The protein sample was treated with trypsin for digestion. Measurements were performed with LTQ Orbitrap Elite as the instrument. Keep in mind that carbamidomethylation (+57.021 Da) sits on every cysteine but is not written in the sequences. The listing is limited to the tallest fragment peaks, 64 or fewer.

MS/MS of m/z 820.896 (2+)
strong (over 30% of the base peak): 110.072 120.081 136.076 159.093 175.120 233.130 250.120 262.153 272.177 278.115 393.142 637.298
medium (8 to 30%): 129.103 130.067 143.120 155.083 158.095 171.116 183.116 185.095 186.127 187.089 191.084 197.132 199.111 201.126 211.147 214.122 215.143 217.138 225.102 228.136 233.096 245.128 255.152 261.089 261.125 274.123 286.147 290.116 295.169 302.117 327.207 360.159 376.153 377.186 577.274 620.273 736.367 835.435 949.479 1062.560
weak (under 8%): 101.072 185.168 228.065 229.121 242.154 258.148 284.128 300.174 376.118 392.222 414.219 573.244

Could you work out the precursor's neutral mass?
The calculation (m/z − 1.00728) × 2 returns 1639.777 Da.

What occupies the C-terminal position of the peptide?
It is arginine (R).

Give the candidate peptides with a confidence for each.
- NYDWLNVVPYDSR: 99%

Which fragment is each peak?
imm Y (136.076) | y1-17 (158.095) | imm W (159.093) | y1 (175.120) | int NV-28 (186.127) | int VP (197.132) | int NV (214.122) | int LN (228.136) | int PY-28 (233.130) | y2-17 (245.128) | a2 (250.120) | b2-17 (261.089) | int PY (261.125) | y2 (262.153) | int WL-28 (272.177) | b2 (278.115) | int WL (300.174) | int DW (302.117) | int LNV (327.207) | b3-17 (376.118) | int PYD (376.153) | b3 (393.142) | int WLN (414.219) | y5-17 (620.273) | y5 (637.298) | y6 (736.367) | y7 (835.435) | y8 (949.479) | y9 (1062.560)

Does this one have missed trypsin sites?
No missed sites.